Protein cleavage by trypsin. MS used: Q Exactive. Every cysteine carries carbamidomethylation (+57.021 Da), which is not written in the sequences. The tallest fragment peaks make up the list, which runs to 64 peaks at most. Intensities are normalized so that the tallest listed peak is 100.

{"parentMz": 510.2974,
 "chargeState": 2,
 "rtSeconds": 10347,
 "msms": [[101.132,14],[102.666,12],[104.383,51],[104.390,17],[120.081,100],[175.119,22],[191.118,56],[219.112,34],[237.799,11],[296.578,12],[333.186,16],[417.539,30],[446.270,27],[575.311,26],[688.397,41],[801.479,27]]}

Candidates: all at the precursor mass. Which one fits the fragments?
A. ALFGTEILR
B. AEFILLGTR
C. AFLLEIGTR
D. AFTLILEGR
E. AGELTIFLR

Option C, AFLLEIGTR.

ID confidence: 0.99
Annotation: {"y1": 175.119, "y3": 333.186, "y4": 446.270, "y5": 575.311, "y6": 688.397, "y7": 801.479, "b2": 219.112, "a2": 191.118, "Imm-F": 120.081}